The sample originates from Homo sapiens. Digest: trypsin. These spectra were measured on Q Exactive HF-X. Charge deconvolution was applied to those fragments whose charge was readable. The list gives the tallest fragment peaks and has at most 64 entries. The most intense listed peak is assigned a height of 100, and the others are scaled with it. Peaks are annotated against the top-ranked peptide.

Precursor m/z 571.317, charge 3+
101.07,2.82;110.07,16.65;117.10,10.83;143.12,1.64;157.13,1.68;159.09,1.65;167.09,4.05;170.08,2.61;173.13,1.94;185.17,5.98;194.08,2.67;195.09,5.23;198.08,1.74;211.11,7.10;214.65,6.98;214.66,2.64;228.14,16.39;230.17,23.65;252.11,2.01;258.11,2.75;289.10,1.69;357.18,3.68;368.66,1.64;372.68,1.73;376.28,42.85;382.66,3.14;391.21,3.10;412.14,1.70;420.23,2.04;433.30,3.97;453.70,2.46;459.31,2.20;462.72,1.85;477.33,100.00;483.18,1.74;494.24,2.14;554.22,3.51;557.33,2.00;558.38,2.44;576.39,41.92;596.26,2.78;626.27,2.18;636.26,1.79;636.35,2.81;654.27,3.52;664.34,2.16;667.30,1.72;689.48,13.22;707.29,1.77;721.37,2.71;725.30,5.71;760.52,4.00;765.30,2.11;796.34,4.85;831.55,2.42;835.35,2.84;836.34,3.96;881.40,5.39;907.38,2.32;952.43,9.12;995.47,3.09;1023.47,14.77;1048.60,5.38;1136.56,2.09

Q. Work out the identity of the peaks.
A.
  477.33 y2
  376.28 y1
  576.39 y3
  230.17 tag ion
  110.07 H immonium
  228.14 b2
  1023.47 b10
  689.48 y4
  952.43 b9
  211.11 b2-NH3
  881.40 b8
  1048.60 y8
  195.09 int GH
  167.09 int GH-CO
  760.52 y5
  357.18 b3
  995.47 a10
  101.07 Q immonium
  636.35 a6
  258.11 int QE
  721.37 b7
  558.38 y3-H2O
  831.55 y6
  459.31 y2-H2O
  664.34 b6
  1136.56 b11
  252.11 int GHG
  412.14 int GHGC(+57.02)
  289.10 int GC(+57.02)A

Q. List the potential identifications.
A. VQELGHGC(+57.02)AALVTK(+229.16)
Confidence in the match: very strong, 99%

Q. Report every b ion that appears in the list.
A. b2, b3, b6, b7, b8, b9, b10 and b11.